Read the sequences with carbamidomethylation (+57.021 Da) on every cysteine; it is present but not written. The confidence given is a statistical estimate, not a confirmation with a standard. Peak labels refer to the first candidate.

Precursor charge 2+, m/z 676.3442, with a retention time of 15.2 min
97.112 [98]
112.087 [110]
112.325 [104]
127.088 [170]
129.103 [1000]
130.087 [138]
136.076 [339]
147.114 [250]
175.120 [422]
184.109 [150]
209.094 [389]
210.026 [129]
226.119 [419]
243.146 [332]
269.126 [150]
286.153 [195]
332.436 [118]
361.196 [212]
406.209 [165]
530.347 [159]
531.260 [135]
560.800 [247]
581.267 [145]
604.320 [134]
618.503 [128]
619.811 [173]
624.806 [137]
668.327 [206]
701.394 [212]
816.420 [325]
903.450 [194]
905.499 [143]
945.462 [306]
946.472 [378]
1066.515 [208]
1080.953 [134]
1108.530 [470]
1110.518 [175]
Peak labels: none made
Best hit: unassigned

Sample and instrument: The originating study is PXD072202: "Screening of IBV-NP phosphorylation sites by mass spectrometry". Organisms in this study: Influenza B virus and Influenza B virus (B/Yamanashi/61/2008). The study asks how the cellular phosphatase PPM1G regulates influenza virus nucleoprotein (NP) phosphorylation, polymerization and degradation during viral replication. This dataset is a single in-gel digest run used to map phosphorylation sites on influenza B virus NP. Experimental condition: strain: B/Yamanashi/61/2008; extract: in-gel tryptic digest. The enzyme used for digestion was trypsin. The mass spectrometer used for acquisition was Q Exactive.